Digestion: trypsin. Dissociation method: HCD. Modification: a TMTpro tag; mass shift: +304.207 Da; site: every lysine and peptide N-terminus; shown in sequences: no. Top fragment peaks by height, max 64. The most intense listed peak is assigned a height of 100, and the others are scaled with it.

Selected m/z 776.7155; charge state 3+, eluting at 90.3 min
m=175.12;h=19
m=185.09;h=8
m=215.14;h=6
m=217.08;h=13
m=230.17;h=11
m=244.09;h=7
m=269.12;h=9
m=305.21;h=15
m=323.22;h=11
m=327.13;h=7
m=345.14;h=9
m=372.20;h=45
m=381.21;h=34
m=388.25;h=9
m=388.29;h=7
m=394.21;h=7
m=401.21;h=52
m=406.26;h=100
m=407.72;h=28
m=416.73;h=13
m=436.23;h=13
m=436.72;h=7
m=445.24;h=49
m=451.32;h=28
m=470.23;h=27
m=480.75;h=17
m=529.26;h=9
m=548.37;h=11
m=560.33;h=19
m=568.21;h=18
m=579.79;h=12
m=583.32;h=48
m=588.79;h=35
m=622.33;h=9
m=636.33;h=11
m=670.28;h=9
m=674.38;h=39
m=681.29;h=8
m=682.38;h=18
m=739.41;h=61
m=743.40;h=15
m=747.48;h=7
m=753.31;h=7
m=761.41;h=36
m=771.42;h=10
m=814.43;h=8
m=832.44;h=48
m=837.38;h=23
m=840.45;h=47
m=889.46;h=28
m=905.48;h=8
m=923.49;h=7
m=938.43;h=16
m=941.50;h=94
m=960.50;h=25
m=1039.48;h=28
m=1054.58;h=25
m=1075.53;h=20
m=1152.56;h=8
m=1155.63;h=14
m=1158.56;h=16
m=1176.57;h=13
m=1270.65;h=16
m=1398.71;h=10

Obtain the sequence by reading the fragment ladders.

The precursor, m/z 776.7155 with charge state 3+, has neutral mass 2327.125 Da.

y ions, from the C-terminus, starting at water plus a proton (19.018):
y1 175.12: +156.10 = R
y3 401.21: +226.09 = a gap (could be E + P, in either order)
y4 568.21: +167.00 = S(+79.97)
y5 681.29: +113.08 = L/I
y? 837.38: +156.09 = a gap (could be R, or G + V, in either order)
y? 938.43: +101.05 = T
y? 1039.48: +101.05 = T
y? 1152.56: +113.08 = L/I
Step from the final y ion to the whole peptide (MH+): 1175.57 = residues left unassigned

In the b series, reading runs from the N-terminus and begins at a proton (1.007):
b1 406.26: +405.25 = T with the terminal +304.21
b3 560.33: +154.07 = a gap (could be G + P, in either order)
b4 674.38: +114.05 = N
b5 761.41: +87.03 = S
b6 832.44: +71.03 = A
b7 889.46: +57.02 = G
b8 960.50: +71.04 = A
b9 1075.53: +115.03 = D
b10 1176.57: +101.04 = T

Combined: T[154.07 Da]NSAGADTLTT[156.09 Da]LS[+79.9663][226.09 Da]R. These steps give only the mass of each gap. Read L as L or I.

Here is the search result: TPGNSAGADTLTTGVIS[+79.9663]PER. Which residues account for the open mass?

154.07 Da is PG, whose residues add up to 154.074.
156.09 Da is GV, whose residues add up to 156.090.
226.09 Da is PE, whose residues add up to 226.095.
The whole peptide comes to 2327.133 Da, against 2327.125 measured.

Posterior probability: 99%
Peak annotations: y1 175.12, y3 401.21, y4 568.21, y5 681.29, y7 837.38, y8 938.43, y9 1039.48, y10 1152.56, b1 406.26, b3 560.33, b4 674.38, b5 761.41, b6 832.44, b7 889.46, b8 960.50, b9 1075.53, b10 1176.57, y4-H3PO4 470.23, y5-H3PO4 583.32, y6-H3PO4 682.38, y7-H3PO4 739.41, y8-H3PO4 840.45, y9-H3PO4 941.50, y10-H3PO4 1054.58, y11-H3PO4 1155.63, y12-H3PO4 1270.65, y14-H3PO4 1398.71, b5-H2O 743.40, b6-H2O 814.43, b10-H2O 1158.56, int TL 215.14, int DT 217.08, int GAD 244.09, int PGN 269.12, int GADT 345.14, intact tag 305.21